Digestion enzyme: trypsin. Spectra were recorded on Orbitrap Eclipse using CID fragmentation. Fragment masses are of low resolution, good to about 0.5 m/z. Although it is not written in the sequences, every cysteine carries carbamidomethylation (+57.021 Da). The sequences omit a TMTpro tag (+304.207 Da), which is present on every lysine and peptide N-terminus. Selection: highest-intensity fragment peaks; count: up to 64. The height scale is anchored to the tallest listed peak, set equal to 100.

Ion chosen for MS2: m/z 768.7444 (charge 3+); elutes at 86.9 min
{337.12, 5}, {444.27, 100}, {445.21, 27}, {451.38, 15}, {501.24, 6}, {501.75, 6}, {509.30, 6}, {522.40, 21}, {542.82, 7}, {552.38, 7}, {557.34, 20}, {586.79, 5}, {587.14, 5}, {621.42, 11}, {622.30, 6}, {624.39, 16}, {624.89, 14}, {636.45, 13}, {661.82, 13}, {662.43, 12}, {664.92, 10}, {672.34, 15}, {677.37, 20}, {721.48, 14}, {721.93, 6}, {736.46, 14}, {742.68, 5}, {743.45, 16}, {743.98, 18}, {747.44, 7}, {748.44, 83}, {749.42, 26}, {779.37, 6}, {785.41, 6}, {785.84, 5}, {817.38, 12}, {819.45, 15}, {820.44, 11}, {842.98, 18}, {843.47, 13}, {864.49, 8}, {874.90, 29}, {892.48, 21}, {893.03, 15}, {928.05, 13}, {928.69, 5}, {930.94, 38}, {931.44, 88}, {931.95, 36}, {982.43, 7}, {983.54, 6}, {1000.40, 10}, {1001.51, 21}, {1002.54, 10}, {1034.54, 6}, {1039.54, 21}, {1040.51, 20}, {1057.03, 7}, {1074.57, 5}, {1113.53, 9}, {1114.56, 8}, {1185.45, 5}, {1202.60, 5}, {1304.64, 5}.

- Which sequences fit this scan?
  TSAIAPGVTYGYFDIPTAR
Certainty: 99%

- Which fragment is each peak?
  {"y4": 444.27, "y4+i": 445.21, "b9-18(2+)": 542.82, "y5": 557.34, "b10-18(2+)": 624.39, "b11(2+)": 661.82, "y6": 672.34, "b4": 677.37, "y13-18(2+)": 721.48, "b12(2+)": 743.45, "b5": 748.44, "b5+i": 749.42, "y14(2+)": 779.37, "b13(2+)": 817.38, "y7": 819.45, "b14(2+)": 874.90, "b15(2+)": 931.44, "y8": 982.43, "b8": 1001.51, "b8+i": 1002.54, "y9": 1039.54, "y10": 1202.60, "b11-18": 1304.64}